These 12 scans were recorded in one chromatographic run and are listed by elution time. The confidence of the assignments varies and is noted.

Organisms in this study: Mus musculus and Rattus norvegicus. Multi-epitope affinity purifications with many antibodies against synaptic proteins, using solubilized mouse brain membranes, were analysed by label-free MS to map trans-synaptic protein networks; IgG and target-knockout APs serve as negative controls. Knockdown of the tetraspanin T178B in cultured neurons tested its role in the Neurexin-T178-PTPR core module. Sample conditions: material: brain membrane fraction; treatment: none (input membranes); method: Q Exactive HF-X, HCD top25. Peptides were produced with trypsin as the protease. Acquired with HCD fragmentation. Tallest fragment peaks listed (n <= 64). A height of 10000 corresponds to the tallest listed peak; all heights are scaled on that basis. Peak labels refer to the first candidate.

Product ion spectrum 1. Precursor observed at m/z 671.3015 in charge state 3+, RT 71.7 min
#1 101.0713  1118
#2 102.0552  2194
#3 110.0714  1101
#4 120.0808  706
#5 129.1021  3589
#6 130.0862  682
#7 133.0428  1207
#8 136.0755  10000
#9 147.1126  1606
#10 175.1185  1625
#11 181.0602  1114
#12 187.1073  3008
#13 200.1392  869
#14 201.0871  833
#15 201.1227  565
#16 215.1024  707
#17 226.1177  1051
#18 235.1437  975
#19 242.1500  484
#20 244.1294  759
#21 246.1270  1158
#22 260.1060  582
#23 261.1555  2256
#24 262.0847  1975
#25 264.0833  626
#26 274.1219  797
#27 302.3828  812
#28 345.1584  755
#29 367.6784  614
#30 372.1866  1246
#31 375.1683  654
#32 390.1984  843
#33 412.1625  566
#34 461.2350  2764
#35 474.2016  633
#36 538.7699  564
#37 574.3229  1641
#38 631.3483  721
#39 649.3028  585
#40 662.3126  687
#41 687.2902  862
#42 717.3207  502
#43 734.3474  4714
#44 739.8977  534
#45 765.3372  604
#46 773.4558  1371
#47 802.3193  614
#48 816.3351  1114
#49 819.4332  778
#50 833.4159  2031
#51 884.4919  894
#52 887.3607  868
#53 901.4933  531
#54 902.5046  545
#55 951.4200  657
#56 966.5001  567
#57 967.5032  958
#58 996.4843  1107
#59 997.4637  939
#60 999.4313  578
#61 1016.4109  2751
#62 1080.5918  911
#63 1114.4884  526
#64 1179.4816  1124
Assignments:
ion	m/z
immonium E	102.0552
y(1)-H2O	129.1021
y(1)-NH3	130.0862
immonium C(cam)	133.0428
immonium Y	136.0755
y(1)	147.1126
a(2)	187.1073
EA internal	201.0871
b(2)	215.1024
y(2)-NH3	244.1294
C(cam)I-CO internal	246.1270
VC(cam) internal	260.1060
y(2)	261.1555
C(cam)I internal	274.1219
C(cam)IA internal	345.1584
y(6)++	367.6784
y(3)-H2O	372.1866
y(3)	390.1984
y(4)	461.2350
C(cam)IAE internal	474.2016
y(5)	574.3229
b(6)	687.2902
y(6)-NH3	717.3207
y(6)	734.3474
b(7)	816.3351
y(7)	833.4159
b(8)	887.3607
y(8)	996.4843
b(9)	1016.4109
b(10)	1179.4816
Candidate peptides: {"N(deam)VDKNDEAEYVC(cam)IAENK": 0.95}

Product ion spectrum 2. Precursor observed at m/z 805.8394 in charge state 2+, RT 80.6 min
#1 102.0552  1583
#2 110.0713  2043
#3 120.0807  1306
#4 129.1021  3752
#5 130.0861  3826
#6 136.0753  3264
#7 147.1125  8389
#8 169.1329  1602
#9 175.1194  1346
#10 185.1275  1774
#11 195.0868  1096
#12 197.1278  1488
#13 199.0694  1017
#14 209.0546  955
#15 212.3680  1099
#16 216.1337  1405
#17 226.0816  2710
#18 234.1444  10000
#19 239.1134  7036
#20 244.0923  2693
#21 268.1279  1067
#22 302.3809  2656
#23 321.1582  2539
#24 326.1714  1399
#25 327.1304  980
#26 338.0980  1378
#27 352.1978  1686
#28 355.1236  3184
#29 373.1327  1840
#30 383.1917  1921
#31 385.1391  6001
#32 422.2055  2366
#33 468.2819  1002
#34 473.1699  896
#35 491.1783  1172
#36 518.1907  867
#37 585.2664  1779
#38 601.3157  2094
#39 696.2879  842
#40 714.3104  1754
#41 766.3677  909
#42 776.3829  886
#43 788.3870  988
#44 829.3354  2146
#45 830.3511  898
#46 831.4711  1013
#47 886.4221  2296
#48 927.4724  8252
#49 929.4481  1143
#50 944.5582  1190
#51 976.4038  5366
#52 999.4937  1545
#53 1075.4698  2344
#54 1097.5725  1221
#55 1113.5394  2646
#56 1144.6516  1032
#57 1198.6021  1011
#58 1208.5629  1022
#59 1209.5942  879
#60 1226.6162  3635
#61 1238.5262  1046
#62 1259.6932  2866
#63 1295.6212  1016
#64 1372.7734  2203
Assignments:
ion	m/z
a(1)	102.0552
immonium F	120.0807
y(1)-H2O	129.1021
y(1)-NH3	130.0861
immonium Y	136.0753
y(1)	147.1125
b(2)-H2O	226.0816
b(2)	244.0923
y(2)	321.1582
b(3)-H2O	355.1236
b(3)	373.1327
y(3)	422.2055
b(4)-H2O	518.1907
y(4)	585.2664
y(5)	714.3104
y(6)	829.3354
y(6) isotope	830.3511
y(7)	976.4038
y(8)	1075.4698
y(9)	1238.5262
Candidate peptides: {"ENEYVFDEYTC(pam)K": 0.90}

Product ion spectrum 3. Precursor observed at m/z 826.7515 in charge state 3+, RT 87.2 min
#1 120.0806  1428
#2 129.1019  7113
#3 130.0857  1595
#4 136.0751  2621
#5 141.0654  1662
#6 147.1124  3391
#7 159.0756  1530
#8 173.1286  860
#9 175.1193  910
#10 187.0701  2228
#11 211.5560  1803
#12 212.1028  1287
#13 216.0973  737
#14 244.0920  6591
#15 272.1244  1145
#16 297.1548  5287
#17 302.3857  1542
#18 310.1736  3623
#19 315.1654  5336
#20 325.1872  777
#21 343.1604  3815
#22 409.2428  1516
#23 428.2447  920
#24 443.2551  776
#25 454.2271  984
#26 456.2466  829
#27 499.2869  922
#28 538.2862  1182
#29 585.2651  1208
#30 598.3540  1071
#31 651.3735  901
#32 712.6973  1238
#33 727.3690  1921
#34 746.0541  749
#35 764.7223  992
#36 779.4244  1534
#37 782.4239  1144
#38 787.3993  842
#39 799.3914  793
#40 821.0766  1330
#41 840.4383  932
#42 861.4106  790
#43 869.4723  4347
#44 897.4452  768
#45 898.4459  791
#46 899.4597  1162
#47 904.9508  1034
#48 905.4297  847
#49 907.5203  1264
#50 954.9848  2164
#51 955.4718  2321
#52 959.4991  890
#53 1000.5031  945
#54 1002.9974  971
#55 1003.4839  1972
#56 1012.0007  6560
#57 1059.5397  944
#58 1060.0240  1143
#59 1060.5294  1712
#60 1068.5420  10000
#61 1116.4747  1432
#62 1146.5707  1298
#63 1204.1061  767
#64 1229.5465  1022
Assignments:
ion	m/z
y(1)-H2O	129.1019
y(1)-NH3	130.0857
immonium Y	136.0751
y(1)	147.1124
a(2)	159.0756
b(2)	187.0701
a(3)	216.0973
b(3)	244.0920
N(deam)GV internal	272.1244
y(2)	310.1736
a(4)	315.1654
b(4)	343.1604
y(3)	409.2428
a(5)	428.2447
b(5)	456.2466
EIKQ internal	499.2869
y(4)	538.2862
y(5)	651.3735
y(19)+++	764.7223
y(6)	779.4244
y(12)++	782.4239
parent-NH3+++	821.0766
b(16)-H2O++	905.4297
y(7)	907.5203
y(15)++	954.9848
y(15)++ isotope	955.4718
y(16)-H2O++	1002.9974
y(16)-NH3++	1003.4839
y(16)++	1012.0007
y(17)-H2O++	1059.5397
y(17)-NH3++	1060.0240
y(17)-NH3++ isotope	1060.5294
y(17)++	1068.5420
y(19)++	1146.5707
y(20)++	1204.1061
Candidate peptides: {"AN(deam)GVLNTEDREEEIKQIEVYK": 0.98}

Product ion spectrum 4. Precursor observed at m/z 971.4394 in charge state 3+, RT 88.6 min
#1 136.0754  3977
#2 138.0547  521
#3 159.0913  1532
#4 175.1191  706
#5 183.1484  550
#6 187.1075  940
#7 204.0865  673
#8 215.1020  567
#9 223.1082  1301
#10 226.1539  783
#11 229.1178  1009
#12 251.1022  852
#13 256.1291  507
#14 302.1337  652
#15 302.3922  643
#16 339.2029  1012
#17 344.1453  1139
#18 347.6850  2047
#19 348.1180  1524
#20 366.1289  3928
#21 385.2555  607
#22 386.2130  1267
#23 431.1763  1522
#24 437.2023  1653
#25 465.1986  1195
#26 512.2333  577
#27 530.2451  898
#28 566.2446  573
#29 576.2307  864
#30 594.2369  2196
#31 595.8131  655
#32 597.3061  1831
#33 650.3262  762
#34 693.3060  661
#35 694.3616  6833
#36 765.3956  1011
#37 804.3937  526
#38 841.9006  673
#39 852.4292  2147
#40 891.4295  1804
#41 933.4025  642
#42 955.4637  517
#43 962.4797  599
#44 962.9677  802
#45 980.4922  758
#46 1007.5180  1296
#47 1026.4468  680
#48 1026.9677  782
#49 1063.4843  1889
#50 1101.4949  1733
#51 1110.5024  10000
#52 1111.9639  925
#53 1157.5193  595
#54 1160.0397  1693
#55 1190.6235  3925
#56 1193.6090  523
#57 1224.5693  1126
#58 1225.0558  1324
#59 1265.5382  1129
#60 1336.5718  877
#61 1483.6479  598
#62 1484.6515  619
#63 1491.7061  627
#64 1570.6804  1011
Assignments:
ion	m/z
immonium Y	136.0754
y(1)	175.1191
SV internal	187.1075
DV internal	215.1020
a(2)	223.1082
VE internal	229.1178
b(2)	251.1022
PAS internal	256.1291
SDV internal	302.1337
DVE internal	344.1453
b(3)-H2O	348.1180
b(3)	366.1289
y(3)	385.2555
SDVE internal	431.1763
a(4)	437.2023
b(4)	465.1986
a(5)	566.2446
b(5)-H2O	576.2307
b(5)	594.2369
b(6)	693.3060
y(7)	804.3937
y(8)	891.4295
y(18)++	933.4025
y(20)++	1026.4468
y(10)	1063.4843
y(22)-H2O++	1101.4949
y(22)++	1110.5024
y(23)++	1160.0397
y(24)++	1224.5693
y(24)++ isotope	1225.0558
y(12)	1265.5382
y(13)	1336.5718
y(14)	1483.6479
y(14) isotope	1484.6515
y(15)	1570.6804
Candidate peptides: {"YSDVEVPASVTGHSFASDGDSGTC(pam)SPLR": 0.70, "another sequence or form": 0.30}

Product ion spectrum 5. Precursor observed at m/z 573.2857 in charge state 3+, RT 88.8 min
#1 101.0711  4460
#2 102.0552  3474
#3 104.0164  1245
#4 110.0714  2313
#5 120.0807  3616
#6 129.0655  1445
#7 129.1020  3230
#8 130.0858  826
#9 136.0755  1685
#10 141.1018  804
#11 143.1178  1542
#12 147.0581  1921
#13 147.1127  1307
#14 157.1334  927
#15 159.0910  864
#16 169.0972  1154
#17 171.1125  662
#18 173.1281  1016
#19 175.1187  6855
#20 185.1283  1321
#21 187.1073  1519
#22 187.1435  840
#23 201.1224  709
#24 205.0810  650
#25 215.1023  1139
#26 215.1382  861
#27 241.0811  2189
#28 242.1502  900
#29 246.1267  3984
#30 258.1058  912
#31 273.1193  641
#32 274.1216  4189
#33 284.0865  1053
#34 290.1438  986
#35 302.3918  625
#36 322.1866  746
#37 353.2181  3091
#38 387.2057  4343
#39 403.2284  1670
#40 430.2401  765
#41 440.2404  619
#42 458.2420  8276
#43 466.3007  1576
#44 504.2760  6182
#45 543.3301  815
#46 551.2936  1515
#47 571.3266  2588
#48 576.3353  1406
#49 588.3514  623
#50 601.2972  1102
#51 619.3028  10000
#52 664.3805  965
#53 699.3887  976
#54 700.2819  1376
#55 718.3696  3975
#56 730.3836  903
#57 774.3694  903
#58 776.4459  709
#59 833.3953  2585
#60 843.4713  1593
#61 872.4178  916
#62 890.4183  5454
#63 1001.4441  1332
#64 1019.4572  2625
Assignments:
ion	m/z
immonium Q	101.0711
immonium E	102.0552
a(1)	147.0581
IA-CO internal	157.1334
y(1)	175.1187
IA internal	185.1283
DV-CO internal	187.1073
TL-CO internal	187.1435
DV internal	215.1023
TL internal	215.1382
LQ internal	242.1502
a(2)	246.1267
QE internal	258.1058
y(2)-NH3	273.1193
b(2)	274.1216
y(2)	290.1438
b(3)	387.2057
y(3)	403.2284
a(4)	430.2401
b(4)	458.2420
y(4)	504.2760
a(5)	543.3301
b(5)	571.3266
y(5)-H2O	601.2972
y(5)	619.3028
b(6)	699.3887
y(6)	718.3696
y(7)	833.3953
y(8)-H2O	872.4178
y(8)	890.4183
y(9)-H2O	1001.4441
y(9)	1019.4572
Candidate peptides: {"C(pam)VIALQEGDVDTLDR": 0.70, "another sequence or form": 0.30}

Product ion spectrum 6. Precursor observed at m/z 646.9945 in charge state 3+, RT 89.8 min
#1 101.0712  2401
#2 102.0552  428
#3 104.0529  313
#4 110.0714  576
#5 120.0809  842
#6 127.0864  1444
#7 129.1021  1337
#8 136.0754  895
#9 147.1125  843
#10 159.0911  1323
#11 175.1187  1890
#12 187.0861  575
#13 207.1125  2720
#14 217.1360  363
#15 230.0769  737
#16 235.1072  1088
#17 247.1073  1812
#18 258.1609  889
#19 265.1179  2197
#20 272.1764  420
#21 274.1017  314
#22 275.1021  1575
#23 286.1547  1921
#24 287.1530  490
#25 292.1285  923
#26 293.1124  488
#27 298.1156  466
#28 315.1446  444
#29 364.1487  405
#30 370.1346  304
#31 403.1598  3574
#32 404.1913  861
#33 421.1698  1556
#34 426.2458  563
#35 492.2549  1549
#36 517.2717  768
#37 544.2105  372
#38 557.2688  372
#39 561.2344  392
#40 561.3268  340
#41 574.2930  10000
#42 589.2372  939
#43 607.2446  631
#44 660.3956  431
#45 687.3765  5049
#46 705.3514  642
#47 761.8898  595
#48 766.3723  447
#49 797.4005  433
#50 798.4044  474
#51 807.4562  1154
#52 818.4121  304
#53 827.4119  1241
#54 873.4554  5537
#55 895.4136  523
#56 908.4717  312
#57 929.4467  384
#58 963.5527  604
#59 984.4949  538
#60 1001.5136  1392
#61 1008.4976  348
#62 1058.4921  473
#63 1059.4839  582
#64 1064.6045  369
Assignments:
ion	m/z
immonium E	102.0552
immonium M	104.0529
y(1)-H2O	129.1021
y(1)	147.1125
immonium W	159.0911
a(2)	258.1609
b(2)	286.1547
b(2) isotope	287.1530
y(13)++	705.3514
y(14)++	761.8898
y(7)	766.3723
y(15)-H2O++	818.4121
y(15)++	827.4119
y(8)	895.4136
y(9)	1008.4976
Candidate peptides: {"VWMLTGDKLETATC(pam)TAK": 0.35, "another sequence or form": 0.65}

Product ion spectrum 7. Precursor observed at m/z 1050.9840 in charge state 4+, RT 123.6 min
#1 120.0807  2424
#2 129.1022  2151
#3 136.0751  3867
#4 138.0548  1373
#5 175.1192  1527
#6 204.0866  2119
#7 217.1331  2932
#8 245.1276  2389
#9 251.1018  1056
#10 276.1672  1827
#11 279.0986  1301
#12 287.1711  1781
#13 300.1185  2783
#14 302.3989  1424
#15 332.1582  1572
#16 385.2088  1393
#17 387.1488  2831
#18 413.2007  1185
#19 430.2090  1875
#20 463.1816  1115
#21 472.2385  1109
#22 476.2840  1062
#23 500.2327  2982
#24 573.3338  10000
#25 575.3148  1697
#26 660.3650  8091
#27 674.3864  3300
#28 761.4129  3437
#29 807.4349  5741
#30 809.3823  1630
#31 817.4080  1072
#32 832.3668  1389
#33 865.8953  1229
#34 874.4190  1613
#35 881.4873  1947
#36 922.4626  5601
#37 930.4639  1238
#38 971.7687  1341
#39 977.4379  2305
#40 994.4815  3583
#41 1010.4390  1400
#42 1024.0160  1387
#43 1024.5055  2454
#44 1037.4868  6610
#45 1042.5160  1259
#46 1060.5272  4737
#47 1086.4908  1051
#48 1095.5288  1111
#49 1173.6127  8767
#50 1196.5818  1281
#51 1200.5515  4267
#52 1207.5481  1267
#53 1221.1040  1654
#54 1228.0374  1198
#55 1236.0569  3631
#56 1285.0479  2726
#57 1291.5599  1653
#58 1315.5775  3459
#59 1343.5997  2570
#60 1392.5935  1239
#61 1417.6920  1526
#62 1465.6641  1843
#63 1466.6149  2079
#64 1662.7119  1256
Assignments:
ion	m/z
immonium F	120.0807
immonium Y	136.0751
y(1)	175.1192
PF-CO internal	217.1331
PF internal	245.1276
SY internal	251.1018
y(2)	276.1672
YD internal	279.0986
y(5)++	287.1711
PSD internal	300.1185
PFS internal	332.1582
ISPS internal	385.2088
SPSD internal	387.1488
PSDI internal	413.2007
PSYD internal	463.1816
y(4)	476.2840
y(5)	573.3338
y(6)	660.3650
b(6)	674.3864
b(7)	761.4129
y(7)	807.4349
y(8)	922.4626
b(20)++	1024.0160
b(20)++ isotope	1024.5055
y(9)	1037.4868
b(10)-H2O	1042.5160
b(10)	1060.5272
b(11)	1173.6127
y(10)	1200.5515
y(22)-H3PO4++	1207.5481
b(24)-H3PO4++	1221.1040
y(21)++	1228.0374
y(23)-H3PO4++	1236.0569
y(23)++	1285.0479
y(11)	1315.5775
y(25)-H3PO4++	1343.5997
y(25)++	1392.5935
y(27)-H3PO4++	1465.6641
y(14)	1662.7119
Candidate peptides: {"VKEFGISPSDIPFSQGGGSRPDLS(ph)PSYDYDDFSPSITR": 0.85, "VKEFGISPSDIPFSQGGGS(ph)RPDLSPSYDYDDFSPSITR": 0.05}

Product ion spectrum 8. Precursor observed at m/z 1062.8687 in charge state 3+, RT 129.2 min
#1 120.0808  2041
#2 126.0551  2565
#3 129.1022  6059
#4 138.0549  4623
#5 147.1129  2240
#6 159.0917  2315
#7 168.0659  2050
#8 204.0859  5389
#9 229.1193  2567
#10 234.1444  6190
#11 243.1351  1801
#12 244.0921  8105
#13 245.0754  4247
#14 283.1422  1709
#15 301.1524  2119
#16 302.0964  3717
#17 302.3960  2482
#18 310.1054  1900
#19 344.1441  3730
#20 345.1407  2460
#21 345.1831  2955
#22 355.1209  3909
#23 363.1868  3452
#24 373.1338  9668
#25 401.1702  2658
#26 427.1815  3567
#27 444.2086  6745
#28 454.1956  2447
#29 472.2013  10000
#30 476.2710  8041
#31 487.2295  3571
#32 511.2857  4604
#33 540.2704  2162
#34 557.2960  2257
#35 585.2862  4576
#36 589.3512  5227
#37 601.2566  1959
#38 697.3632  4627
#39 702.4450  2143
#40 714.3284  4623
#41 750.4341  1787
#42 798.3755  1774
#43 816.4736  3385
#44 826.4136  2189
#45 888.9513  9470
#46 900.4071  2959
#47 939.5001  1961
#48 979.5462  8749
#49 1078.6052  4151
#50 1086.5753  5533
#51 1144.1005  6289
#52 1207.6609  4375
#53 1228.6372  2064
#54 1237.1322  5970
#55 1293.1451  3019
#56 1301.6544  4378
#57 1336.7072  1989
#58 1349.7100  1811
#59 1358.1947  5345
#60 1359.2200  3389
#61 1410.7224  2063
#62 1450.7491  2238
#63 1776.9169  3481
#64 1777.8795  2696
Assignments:
ion	m/z
y(1)-H2O	129.1022
y(1)	147.1129
immonium W	159.0917
EV internal	229.1193
y(2)	234.1444
LE internal	243.1351
b(3)	244.0921
DE internal	245.0754
N(deam)GK internal	301.1524
GDE internal	302.0964
DEV internal	344.1441
a(4)	345.1407
b(4)-H2O	355.1209
y(3)	363.1868
b(4)	373.1338
GDEV internal	401.1702
a(5)	444.2086
b(5)-H2O	454.1956
b(5)	472.2013
y(4)	476.2710
WN(deam)GK internal	487.2295
a(6)	557.2960
b(6)	585.2862
y(5)	589.3512
y(6)	702.4450
b(7)	714.3284
y(7)	816.4736
y(16)++	888.9513
b(8)	900.4071
y(8)	979.5462
y(9)	1078.6052
y(20)++	1086.5753
y(21)++	1144.1005
y(10)	1207.6609
y(22)-NH3++	1228.6372
y(22)++	1237.1322
y(23)-NH3++	1293.1451
y(23)++	1301.6544
y(11)	1336.7072
y(24)++	1358.1947
y(12)	1450.7491
y(16)	1776.9169
Candidate peptides: {"AGDEVLEWN(deam)GKPLPGATNEEVYNIILESK": 0.98}

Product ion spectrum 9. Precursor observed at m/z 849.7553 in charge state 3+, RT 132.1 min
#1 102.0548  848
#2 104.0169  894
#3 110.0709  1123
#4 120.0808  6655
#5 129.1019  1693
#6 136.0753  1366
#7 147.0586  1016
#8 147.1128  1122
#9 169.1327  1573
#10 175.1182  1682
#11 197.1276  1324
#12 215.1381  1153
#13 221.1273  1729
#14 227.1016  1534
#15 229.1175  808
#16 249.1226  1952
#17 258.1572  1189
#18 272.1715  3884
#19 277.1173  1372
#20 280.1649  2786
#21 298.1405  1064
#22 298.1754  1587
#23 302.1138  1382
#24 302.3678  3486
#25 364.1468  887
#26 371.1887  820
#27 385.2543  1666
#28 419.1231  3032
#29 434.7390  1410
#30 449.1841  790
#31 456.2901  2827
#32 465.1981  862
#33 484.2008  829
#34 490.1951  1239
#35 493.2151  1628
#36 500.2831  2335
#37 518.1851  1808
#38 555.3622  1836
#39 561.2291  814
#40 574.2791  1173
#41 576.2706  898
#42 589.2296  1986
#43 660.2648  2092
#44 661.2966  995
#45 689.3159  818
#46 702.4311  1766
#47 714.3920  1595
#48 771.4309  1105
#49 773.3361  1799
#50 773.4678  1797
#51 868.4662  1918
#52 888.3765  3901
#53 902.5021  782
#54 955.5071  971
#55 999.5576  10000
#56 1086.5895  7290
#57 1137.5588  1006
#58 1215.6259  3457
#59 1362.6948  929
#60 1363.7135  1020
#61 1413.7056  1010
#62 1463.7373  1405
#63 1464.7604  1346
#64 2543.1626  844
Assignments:
ion	m/z
immonium E	102.0548
immonium F	120.0808
a(1)	147.0586
PV-CO internal	169.1327
y(1)	175.1182
PV internal	197.1276
TF-CO internal	221.1273
PE internal	227.1016
LD internal	229.1175
TF internal	249.1226
y(2)	272.1715
FE internal	277.1173
PVT-H2O internal	280.1649
PEA internal	298.1405
PVT internal	298.1754
FES internal	364.1468
AALD internal	371.1887
y(3)	385.2543
b(3)	419.1231
y(4)	456.2901
TFES internal	465.1981
a(4)	490.1951
y(9)++	500.2831
b(4)	518.1851
y(5)	555.3622
a(5)	561.2291
PVTFE internal	574.2791
b(5)	589.2296
b(6)	660.2648
y(6)	702.4311
b(7)	773.3361
y(7)	773.4678
b(8)	888.3765
y(8)	902.5021
y(9)	999.5576
y(10)	1086.5895
y(11)	1215.6259
y(12)	1362.6948
y(12) isotope	1363.7135
y(13)	1463.7373
y(13) isotope	1464.7604
Candidate peptides: {"C(pam)EDVAALDPVTFESPEAFVALPR": 0.70, "another sequence or form": 0.30}

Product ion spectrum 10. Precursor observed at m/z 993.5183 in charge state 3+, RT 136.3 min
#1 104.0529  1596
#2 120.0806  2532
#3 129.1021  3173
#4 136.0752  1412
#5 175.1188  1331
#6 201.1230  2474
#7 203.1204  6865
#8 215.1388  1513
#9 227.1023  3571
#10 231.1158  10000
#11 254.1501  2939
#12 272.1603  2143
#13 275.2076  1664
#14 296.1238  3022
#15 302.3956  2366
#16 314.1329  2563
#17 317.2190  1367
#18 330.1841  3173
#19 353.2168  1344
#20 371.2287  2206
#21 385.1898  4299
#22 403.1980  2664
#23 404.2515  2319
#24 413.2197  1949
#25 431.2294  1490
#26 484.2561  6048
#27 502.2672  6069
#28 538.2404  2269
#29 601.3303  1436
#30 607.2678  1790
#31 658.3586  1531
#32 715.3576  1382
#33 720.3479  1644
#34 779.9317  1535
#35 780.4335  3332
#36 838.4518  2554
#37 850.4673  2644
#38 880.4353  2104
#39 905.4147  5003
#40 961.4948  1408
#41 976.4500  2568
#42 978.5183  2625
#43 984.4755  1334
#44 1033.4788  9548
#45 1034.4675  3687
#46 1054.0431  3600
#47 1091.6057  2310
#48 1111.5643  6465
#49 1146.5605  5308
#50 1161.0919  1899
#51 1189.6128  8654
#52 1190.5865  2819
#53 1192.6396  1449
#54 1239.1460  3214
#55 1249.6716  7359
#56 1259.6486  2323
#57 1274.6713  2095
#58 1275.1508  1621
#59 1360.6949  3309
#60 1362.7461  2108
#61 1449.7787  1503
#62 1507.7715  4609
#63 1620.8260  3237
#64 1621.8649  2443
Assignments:
ion	m/z
immonium M	104.0529
immonium F	120.0806
y(1)-H2O	129.1021
VT internal	201.1230
a(2)	203.1204
TL internal	215.1388
b(2)	231.1158
VTA-H2O internal	254.1501
VTA internal	272.1603
y(2)	275.2076
b(3)	330.1841
VVTA internal	371.2287
y(3)	404.2515
b(4)-H2O	413.2197
b(4)	431.2294
b(5)-H2O	484.2561
b(5)	502.2672
b(6)	601.3303
b(7)	658.3586
y(8)	905.4147
y(9)	976.4500
y(10)	1033.4788
y(10) isotope	1034.4675
y(20)++	1054.0431
y(21)++	1111.5643
y(11)	1146.5605
y(22)++	1161.0919
y(23)++	1189.6128
y(24)++	1239.1460
y(12)	1259.6486
y(25)++	1274.6713
y(13)	1360.6949
y(14)	1507.7715
y(15)	1620.8260
Candidate peptides: {"MVVTAVGVN(deam)SQTGIIFTLLGAGGEEEEKK": 0.95}

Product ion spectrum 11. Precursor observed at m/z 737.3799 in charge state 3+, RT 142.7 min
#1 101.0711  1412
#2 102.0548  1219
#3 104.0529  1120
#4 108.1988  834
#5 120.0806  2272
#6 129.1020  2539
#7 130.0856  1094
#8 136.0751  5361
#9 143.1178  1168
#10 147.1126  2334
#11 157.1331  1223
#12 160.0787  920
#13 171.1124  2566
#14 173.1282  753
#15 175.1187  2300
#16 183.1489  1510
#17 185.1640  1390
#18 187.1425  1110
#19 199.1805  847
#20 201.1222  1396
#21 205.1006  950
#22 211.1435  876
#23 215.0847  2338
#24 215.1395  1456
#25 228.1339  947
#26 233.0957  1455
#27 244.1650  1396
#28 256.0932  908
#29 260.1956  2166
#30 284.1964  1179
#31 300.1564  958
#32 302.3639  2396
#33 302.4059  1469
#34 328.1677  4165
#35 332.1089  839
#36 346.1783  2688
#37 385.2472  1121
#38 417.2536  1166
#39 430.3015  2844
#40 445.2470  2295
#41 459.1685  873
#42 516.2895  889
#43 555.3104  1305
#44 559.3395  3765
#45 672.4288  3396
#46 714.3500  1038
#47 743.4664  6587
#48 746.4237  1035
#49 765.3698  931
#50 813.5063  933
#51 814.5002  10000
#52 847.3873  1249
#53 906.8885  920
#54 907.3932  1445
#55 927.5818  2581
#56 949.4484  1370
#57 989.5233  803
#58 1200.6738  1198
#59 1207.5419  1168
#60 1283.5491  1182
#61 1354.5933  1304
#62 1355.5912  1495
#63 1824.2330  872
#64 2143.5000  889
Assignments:
ion	m/z
immonium E	102.0548
immonium M	104.0529
y(1)-H2O	129.1020
y(1)-NH3	130.0856
immonium Y	136.0751
VA-CO internal	143.1178
y(1)	147.1126
VA internal	171.1124
y(3)++	187.1425
a(2)	205.1006
b(2)-H2O	215.0847
TL internal	215.1395
b(2)	233.0957
y(2)	260.1956
LVA internal	284.1964
IQ(deam)G internal	300.1564
b(3)-H2O	328.1677
SED internal	332.1089
b(3)	346.1783
TLVA internal	385.2472
a(4)	417.2536
y(4)	430.3015
b(4)	445.2470
b(5)	516.2895
y(5)	559.3395
y(6)	672.4288
b(7)-H2O	714.3500
y(7)	743.4664
y(8)	814.5002
b(8)	847.3873
y(9)	927.5818
y(19)++	989.5233
y(12)	1200.6738
b(12)	1283.5491
Candidate peptides: {"MTLVASEDYGDTLAAIQ(deam)GLLK": 0.99}

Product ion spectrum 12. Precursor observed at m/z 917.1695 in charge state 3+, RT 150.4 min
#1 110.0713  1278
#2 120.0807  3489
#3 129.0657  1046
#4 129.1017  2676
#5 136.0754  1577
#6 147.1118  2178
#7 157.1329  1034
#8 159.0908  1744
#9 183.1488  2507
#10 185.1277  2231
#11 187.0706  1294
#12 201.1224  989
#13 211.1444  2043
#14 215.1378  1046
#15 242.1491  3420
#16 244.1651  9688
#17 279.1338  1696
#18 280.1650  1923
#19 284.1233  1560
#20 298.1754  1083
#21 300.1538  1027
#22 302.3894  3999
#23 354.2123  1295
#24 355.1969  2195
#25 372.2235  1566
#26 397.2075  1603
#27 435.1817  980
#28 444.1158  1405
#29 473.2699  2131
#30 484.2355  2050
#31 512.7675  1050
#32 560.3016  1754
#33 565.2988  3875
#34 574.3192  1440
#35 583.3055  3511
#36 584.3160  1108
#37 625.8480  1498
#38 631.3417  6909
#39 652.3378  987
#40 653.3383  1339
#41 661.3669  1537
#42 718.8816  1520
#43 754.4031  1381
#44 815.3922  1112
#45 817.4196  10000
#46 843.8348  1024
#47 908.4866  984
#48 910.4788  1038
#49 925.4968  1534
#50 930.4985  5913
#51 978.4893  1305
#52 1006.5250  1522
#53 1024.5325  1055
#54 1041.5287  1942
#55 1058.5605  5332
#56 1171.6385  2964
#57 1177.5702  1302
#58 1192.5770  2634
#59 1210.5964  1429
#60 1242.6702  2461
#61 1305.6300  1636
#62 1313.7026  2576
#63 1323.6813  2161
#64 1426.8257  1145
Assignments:
ion	m/z
y(1)-H2O	129.1017
y(1)	147.1118
LA-CO internal	157.1329
immonium W	159.0908
PL-CO internal	183.1488
LA internal	185.1277
b(2)	187.0706
LS internal	201.1224
PL internal	211.1444
LQ internal	242.1491
y(2)	244.1651
PLS-H2O internal	280.1650
b(3)	284.1233
PLS internal	298.1754
y(3)-H2O	354.2123
y(3)-NH3	355.1969
y(3)	372.2235
b(4)	397.2075
y(4)	473.2699
b(5)	484.2355
b(6)-H2O	565.2988
y(5)	574.3192
b(6)	583.3055
b(6) isotope	584.3160
y(6)	631.3417
y(7)	817.4196
y(8)	930.4985
y(9)-NH3	1041.5287
y(9)	1058.5605
y(10)	1171.6385
b(13)-H2O	1192.5770
b(13)	1210.5964
y(11)	1242.6702
y(12)	1313.7026
b(14)	1323.6813
y(13)	1426.8257
Candidate peptides: {"GEPLSVGTN(deam)GPLSLLAALQLWGTTQPK": 0.90}